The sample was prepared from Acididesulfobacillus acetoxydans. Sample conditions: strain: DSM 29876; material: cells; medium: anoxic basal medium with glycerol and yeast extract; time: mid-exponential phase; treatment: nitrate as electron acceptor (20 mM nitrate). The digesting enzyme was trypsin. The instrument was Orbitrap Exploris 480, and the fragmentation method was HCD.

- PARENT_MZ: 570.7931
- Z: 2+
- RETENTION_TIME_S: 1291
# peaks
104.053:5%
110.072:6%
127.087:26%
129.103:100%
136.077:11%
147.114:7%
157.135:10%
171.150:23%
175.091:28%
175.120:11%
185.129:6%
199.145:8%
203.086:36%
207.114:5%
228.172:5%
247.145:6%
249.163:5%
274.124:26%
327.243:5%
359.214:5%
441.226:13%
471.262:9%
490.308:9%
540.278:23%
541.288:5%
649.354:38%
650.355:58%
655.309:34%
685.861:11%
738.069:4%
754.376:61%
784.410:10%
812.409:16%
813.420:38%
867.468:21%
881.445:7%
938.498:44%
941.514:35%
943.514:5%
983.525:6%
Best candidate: AMAIVDYTTR
Confidence: high
Formula: C49H81N13O16S | Mass error: +6.3 ppm | Bond coverage: 6 of 9 | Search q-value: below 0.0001 | Protein match: Heat-inducible transcription repressor HrcA (hrcA, A0A8S0WKH8) | Residues: 324-333 | Measured neutral mass: 1139.572 Da
Peak assignments:
104.053 imm M
136.077 imm Y
175.091 a2+
175.120 y1+
203.086 b2+
274.124 b3+
540.278 y4+
655.309 y5+
754.376 y6+
867.468 y7+
938.498 y8+